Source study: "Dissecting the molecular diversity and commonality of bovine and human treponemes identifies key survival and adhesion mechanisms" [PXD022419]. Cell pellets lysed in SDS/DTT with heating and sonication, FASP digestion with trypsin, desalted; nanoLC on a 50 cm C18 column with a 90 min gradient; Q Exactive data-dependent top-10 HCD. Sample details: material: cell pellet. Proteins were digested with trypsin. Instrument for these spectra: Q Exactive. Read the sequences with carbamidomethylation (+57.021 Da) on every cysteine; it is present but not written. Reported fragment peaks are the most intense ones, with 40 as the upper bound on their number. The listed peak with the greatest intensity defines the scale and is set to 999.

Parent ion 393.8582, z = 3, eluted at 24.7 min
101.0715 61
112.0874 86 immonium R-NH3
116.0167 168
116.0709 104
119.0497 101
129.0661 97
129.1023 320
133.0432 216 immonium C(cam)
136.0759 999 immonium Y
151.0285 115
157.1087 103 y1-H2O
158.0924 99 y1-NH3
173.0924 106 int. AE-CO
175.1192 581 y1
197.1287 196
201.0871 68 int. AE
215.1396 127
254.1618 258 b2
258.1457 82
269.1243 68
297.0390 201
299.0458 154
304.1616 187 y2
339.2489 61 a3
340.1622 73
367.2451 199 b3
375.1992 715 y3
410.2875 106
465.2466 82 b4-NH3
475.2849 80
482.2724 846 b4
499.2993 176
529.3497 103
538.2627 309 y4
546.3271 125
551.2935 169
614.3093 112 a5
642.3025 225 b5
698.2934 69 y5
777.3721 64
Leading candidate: RPIDCYAER [0.99]
Mods: only the fixed ones
Molecular formula: C49H78N16O16S
Share of listed intensity explained: 66%
From protein: V-type ATP synthase alpha chain (atpA, A0A0B7GVM1)
Precursor neutral mass: 1178.553 Da